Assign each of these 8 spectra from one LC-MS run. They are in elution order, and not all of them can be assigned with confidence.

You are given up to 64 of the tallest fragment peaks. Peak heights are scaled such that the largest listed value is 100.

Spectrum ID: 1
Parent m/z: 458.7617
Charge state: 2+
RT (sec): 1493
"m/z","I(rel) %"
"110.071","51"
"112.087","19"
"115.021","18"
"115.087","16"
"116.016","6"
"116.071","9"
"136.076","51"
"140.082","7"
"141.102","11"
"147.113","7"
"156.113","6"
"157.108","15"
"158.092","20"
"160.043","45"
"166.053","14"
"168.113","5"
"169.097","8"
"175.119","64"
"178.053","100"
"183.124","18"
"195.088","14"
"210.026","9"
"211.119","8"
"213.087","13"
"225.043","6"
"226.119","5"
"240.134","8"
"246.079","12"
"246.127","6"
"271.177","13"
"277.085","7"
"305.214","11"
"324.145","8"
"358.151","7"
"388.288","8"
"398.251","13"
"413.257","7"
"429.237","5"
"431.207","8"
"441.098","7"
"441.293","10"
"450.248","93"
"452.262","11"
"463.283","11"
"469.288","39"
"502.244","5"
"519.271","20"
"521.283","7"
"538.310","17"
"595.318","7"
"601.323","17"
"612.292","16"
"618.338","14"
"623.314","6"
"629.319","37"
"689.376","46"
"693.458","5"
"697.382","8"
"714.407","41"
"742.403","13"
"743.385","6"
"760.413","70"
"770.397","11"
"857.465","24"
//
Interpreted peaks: 175.12 y1 +R, 519.27 y4 +AC[Carbamidomethyl]L, 618.34 y5 +V, 689.38 y6 +A, 760.41 y7 +A, 398.25 b4, 469.29 b5 +A, 629.32 b6 +C[Carbamidomethyl], 742.40 b7 +L, 157.11 y1-H2O, 158.09 y1-NH3, 271.18 y2-NH3, 431.21 y3-NH3, 502.24 y4-NH3, 743.39 y7-NH3, 211.12 b2-NH3, 452.26 b5-NH3, 612.29 b6-NH3, 441.29 a5, 601.32 a6, 714.41 a7, 450.25 precursor-NH3++, 112.09 imm. R-NH3
Assignment: RAAVAC[Carbamidomethyl]LR - very high

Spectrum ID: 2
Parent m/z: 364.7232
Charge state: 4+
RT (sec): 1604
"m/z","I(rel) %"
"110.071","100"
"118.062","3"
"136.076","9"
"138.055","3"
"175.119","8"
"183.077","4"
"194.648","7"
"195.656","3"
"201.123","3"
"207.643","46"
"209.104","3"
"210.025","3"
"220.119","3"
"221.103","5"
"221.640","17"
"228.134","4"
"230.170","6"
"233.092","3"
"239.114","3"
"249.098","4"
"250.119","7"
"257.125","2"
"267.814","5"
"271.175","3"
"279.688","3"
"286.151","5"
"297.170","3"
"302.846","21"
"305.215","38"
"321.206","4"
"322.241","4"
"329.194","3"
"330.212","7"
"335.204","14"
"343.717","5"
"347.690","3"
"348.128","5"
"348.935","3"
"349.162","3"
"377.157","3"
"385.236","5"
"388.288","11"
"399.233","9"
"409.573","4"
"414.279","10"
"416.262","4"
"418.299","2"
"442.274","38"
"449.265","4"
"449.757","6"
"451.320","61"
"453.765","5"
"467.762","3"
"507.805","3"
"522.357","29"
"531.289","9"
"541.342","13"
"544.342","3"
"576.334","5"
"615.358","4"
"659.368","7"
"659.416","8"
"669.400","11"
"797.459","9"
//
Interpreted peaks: 451.32 y1 +K[TMTpro], 522.36 y2 +A, 659.42 y3 +H, 330.21 y3++, 507.81 y6++ +VQQ, 442.27 b1 +[TMTpro]-H, 221.64 b1++, 541.34 b2 +V, 271.18 b2++, 669.40 b3 +Q, 335.20 b3++, 797.46 b4 +Q, 399.23 b4++, 467.76 b5++ +H, 449.76 y5-NH3++, 414.28 a1, 209.10 int. HA, 228.13 int. VQ, 257.13 int. QQ, 110.07 imm. H, 305.22 cleaved tag
Assignment: [TMTpro]-HVQQHAK[TMTpro] - very high

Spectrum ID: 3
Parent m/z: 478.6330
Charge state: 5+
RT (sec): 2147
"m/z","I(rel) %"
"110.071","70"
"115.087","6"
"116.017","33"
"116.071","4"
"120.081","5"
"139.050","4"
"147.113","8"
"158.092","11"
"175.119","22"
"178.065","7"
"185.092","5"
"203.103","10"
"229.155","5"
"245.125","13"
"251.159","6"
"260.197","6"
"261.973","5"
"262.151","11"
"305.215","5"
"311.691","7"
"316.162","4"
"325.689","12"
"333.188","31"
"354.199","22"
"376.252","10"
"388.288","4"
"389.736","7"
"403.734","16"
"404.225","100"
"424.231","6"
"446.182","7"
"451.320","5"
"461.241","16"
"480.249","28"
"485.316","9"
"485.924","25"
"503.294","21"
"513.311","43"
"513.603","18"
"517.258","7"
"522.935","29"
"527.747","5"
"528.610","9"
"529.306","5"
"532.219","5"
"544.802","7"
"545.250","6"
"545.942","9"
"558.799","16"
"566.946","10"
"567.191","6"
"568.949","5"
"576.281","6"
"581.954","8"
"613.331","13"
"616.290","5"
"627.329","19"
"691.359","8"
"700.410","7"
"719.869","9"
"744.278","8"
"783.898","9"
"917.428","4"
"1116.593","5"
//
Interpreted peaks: 175.12 y1 +R, 262.15 y2 +S, 333.19 y3 +A, 404.23 y4 +A, 503.29 y5 +V, 376.25 b1 +[TMTpro]-A, 513.31 b2 +H, 325.69 b3++ +H, 354.20 b4++ +G, 403.73 b5++ +V, 1116.59 b7 +FY, 558.80 b7++, 627.33 b8++ +H, 691.36 b9++ +Q, 461.24 b9+++, 719.87 b10++ +G, 480.25 b10+++, 783.90 b11++ +Q, 522.94 b11+++, 576.28 b12+++ +C[Carbamidomethyl], 158.09 y1-NH3, 245.13 y2-NH3, 316.16 y3-NH3, 485.32 a2, 110.07 imm. H, 120.08 imm. F, 305.22 cleaved tag
Assignment: [TMTpro]-AHHGVFYHQGQC[Carbamidomethyl]C[Carbamidomethyl]VAASR - very high

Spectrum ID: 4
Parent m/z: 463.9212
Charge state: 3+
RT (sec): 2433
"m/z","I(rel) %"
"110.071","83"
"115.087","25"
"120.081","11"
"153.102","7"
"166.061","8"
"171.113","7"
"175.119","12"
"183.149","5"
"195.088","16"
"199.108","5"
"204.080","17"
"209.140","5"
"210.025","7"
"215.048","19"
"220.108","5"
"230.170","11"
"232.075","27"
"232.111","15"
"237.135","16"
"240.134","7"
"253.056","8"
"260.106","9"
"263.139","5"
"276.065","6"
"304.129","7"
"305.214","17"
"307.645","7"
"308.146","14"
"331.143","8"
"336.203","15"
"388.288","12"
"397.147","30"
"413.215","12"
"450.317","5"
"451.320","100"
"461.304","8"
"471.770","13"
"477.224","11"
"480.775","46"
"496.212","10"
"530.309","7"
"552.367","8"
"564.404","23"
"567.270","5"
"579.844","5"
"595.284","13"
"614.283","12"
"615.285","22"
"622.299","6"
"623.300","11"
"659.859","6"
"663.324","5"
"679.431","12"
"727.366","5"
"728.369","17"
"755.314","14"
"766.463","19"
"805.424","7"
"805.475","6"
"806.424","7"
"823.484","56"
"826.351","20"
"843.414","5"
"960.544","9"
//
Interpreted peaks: 451.32 y1 +K[TMTpro], 564.40 y2 +L, 679.43 y3 +D, 766.46 y4 +S, 823.48 y5 +G, 960.54 y6 +H, 480.78 y6++, 530.31 y7++ +V, 579.84 y8++ +V, 659.86 y9++ +C[Carbamidomethyl], 232.08 b2 +AC[Carbamidomethyl], 331.14 b3 +V, 567.27 b5 +VH, 826.35 b8 +GSD, 805.48 y5-H2O, 471.77 y6-H2O++, 204.08 a2, 195.09 int. HG, 209.14 int. VH-CO, 232.11 int. C[Carbamidomethyl]V-CO, 237.14 int. VH, 260.11 int. C[Carbamidomethyl]V, 336.20 int. VVH, 397.15 int. HGSD, 110.07 imm. H, 305.21 cleaved tag
Assignment: AC[Carbamidomethyl]VVHGSDLK[TMTpro] - very high

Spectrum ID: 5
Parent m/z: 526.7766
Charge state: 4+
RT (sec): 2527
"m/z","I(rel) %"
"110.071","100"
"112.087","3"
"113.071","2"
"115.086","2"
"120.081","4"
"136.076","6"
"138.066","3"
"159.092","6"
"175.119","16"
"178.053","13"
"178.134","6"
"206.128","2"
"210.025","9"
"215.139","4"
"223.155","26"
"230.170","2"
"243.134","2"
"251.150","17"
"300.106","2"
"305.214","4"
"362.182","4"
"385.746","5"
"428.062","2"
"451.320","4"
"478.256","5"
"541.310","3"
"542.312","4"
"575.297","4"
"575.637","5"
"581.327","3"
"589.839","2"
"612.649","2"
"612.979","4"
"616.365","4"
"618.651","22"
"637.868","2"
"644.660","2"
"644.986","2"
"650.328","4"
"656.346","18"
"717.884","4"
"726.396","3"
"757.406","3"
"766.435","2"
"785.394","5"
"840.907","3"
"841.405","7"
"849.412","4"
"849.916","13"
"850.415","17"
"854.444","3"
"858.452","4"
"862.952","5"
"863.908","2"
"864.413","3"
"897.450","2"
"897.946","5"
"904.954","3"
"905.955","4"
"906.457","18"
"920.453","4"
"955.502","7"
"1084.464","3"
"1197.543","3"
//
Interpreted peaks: 175.12 y1 +R, 385.75 y3++ +K[TMTpro]Y, 589.84 y6++ +HRD, 726.40 y8++ +C[Carbamidomethyl]I, 862.95 y10++ +SW, 575.64 y10+++, 618.65 y11+++ +E, 656.35 y12+++ +L, 251.15 b2 +HL, 581.33 y6-NH3++, 637.87 y7-NH3++, 717.88 y8-NH3++, 854.44 y10-NH3++, 362.18 b3-H2O, 223.16 a2, 215.14 int. LE-CO, 243.13 int. LE, 110.07 imm. H, 112.09 imm. R-NH3, 136.08 imm. Y, 159.09 imm. W, 305.21 cleaved tag
Assignment: HLESWC[Carbamidomethyl]IHRDK[TMTpro]YR - very high

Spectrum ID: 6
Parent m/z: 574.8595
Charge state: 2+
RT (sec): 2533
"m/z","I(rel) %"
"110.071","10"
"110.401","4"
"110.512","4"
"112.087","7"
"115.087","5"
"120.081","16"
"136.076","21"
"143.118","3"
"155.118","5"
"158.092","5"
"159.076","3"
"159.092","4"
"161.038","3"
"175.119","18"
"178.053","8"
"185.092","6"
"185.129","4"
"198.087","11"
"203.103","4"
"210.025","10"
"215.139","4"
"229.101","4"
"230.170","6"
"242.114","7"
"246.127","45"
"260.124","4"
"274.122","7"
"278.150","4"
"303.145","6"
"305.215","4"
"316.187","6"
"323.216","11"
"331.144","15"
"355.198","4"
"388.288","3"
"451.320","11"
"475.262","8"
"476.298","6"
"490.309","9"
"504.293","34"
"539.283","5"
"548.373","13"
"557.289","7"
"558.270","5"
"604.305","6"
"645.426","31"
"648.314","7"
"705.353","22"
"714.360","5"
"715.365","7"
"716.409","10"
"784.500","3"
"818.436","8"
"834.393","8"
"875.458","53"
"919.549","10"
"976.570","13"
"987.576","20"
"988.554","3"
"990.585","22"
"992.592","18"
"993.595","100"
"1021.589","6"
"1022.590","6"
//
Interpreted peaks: 451.32 y1 +K[TMTpro], 548.37 y2 +P, 645.43 y3 +P, 185.13 b2 +LA, 504.29 b4 +YR, 784.50 y4-NH3, 476.30 a4, 112.09 imm. R-NH3, 136.08 imm. Y, 305.22 cleaved tag
Assignment: LAYRPPK[TMTpro] - high

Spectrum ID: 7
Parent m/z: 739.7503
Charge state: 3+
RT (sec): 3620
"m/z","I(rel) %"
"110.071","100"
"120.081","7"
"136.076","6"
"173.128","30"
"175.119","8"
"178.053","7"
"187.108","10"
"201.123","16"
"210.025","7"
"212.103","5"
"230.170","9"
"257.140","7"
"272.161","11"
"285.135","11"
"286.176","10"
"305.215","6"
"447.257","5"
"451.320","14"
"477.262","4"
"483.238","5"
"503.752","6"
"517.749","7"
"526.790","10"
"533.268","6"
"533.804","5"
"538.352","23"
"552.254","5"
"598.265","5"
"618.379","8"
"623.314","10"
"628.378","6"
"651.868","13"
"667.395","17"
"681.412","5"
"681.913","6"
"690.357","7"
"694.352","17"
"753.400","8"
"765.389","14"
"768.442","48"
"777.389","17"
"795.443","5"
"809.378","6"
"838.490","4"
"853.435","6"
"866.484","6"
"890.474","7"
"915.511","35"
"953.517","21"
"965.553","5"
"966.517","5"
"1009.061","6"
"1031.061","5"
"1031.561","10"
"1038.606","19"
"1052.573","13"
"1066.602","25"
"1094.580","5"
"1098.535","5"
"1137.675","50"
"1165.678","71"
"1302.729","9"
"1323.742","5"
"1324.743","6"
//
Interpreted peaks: 451.32 y1 +K[TMTpro], 538.35 y2 +S, 667.40 y3 +E, 768.44 y4 +T, 915.51 y5 +F, 1052.57 y6 +H, 526.79 y6++, 1009.06 y15++, 201.12 b2 +SI, 272.16 b3 +A, 628.38 b6 +VTR, 953.52 b9 +PNN, 477.26 b9++, 1066.60 b10 +L, 533.80 b10++, 1165.68 b11 +V, 1302.73 b12 +H, 651.87 b12++, 173.13 a2, 1038.61 a10, 1137.68 a11, 212.10 int. PN, 257.14 int. HF-CO, 285.14 int. HF, 110.07 imm. H, 120.08 imm. F, 305.22 cleaved tag
Assignment: SIAVTRPNNLVHFTESK[TMTpro] - very high

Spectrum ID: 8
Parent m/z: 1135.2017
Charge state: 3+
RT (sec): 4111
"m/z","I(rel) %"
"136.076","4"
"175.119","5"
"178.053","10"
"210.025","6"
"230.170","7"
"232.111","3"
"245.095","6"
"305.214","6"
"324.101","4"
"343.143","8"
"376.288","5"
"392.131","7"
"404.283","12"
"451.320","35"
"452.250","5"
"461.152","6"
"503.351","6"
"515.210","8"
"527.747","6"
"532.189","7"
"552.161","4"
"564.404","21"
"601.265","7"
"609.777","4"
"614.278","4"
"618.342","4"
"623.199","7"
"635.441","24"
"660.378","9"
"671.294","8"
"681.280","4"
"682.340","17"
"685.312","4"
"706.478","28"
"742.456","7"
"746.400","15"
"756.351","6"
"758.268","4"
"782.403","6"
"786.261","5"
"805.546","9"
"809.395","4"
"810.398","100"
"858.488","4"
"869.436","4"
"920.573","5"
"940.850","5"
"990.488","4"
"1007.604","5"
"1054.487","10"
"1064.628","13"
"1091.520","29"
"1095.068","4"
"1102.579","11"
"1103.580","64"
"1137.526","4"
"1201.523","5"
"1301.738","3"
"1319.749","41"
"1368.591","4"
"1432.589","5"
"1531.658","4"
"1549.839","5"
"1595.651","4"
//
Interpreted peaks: 451.32 y1 +K[TMTpro], 564.40 y2 +I, 635.44 y3 +A, 706.48 y4 +A, 805.55 y5 +V, 920.57 y6 +D, 1007.60 y7 +S, 1064.63 y8 +G, 1319.75 y11 +PSA, 660.38 y11++, 1549.84 y13 +TE, 452.25 b1 +[TMTpro]-M[Oxidation], 682.34 b3 +TE, 810.40 b4 +Q, 1201.52 b7 +PMM[Dioxidation], 1432.59 b9 +C[Carbamidomethyl]A, 1595.65 b10 +Y, 1301.74 y11-H2O, 618.34 b3-CH4SO, 746.40 b4-CH4SO, 1137.53 b7-CH4SO, 1368.59 b9-CH4SO, 1531.66 b10-CH4SO, 782.40 a4, 324.10 int. YC[Carbamidomethyl], 392.13 int. PMM[Dioxidation], 515.21 int. PSAGSD, 552.16 int. PMM[Dioxidation]C[Carbamidomethyl], 623.20 int. PMM[Dioxidation]C[Carbamidomethyl]A, 786.26 int. PMM[Dioxidation]C[Carbamidomethyl]AY, 136.08 imm. Y, 305.21 cleaved tag
Assignment: [TMTpro]-M[Oxidation]TEQPMM[Dioxidation]C[Carbamidomethyl]AYC[Carbamidomethyl]VTEPSAGSDVAAIK[TMTpro] - low; or [TMTpro]-M[Oxidation]TEQPM[Dioxidation]MC[Carbamidomethyl]AYC[Carbamidomethyl]VTEPSAGSDVAAIK[TMTpro] - low
The doubt is over which residue is modified.

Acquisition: The study's record names Acyrthosiphon pisum and Mus musculus. Carbonate membrane enrichment, NEM blocking of free cysteines, Lys-C/trypsin digestion, TMTpro labelling, SDC acid precipitation, DTT de-palmitoylation and iodoacetamide alkylation, high-pH RP fractionation into 20 fractions; nanoLC C18, Orbitrap Exploris 480, HCD. Recorded for this sample: material: tissue membrane protein fraction (pooled TMT mix of six tissues); tmt channels: kidney, heart, brain, liver, brown adipose tissue, white adipose tissue (2 replicates each), tissue mixture; extract: SDC-ACE enriched de-palmitoylated peptides; method: TMTpro labelling, high pH RP fractionation, Orbitrap Exploris 480, HCD; fraction: high pH fraction 05. The proteins were cleaved with trypsin. Method used for fragmentation: HCD.